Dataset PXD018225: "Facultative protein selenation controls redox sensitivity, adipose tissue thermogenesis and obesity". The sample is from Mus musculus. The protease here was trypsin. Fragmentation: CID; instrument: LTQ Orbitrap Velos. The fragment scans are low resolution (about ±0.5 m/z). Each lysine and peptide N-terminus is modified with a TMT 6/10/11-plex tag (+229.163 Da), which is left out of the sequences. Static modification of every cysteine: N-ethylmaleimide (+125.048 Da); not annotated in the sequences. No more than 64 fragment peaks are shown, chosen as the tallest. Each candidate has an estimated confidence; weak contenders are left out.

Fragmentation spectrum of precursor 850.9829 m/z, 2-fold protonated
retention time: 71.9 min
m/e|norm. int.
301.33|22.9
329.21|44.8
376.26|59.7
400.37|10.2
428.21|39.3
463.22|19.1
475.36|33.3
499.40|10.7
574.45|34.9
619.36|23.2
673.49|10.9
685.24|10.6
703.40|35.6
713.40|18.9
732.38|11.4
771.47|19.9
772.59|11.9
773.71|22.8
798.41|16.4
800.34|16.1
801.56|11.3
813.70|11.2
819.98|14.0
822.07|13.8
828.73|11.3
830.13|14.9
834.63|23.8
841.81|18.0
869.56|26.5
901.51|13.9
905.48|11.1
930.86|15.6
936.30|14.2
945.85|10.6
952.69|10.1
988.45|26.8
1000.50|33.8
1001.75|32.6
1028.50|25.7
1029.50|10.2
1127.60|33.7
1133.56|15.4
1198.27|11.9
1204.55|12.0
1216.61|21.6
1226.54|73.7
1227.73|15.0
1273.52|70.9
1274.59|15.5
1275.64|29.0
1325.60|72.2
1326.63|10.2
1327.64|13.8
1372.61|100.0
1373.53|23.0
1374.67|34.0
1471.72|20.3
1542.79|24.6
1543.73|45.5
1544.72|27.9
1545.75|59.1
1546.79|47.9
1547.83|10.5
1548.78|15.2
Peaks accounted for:
376.26,y1 +K
475.36,y2 +V
574.45,y3 +V
673.49,y4 +V
901.51,y5 +C
988.45,y6 +S
1216.61,y7 +C
1273.52,y8 +G
1372.61,y9 +V
329.21,b1 +V
428.21,b2 +V
713.40,b4 +GC
800.34,b5 +S
1028.50,b6 +C
1127.60,b7 +V
1226.54,b8 +V
1325.60,b9 +V
301.33,a1
400.37,a2
685.24,a4
841.81,precursor-H2O^2
1029.50,b6 M+1
1227.73,b8 M+1
1274.59,y8 M+1
1326.63,b9 M+1
1373.53,y9 M+1
Peptide call: VVGCSCVVVK
Match confidence: near certain
Alternatives: n/a
Modifications: only the fixed ones
Molecular formula: C70[13C]8H131N15[15N]2O20S2
Precursor mass error: +6.2 ppm
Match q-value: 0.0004
Observed mass: 1699.951 Da
Order not fixed by the main ion series: none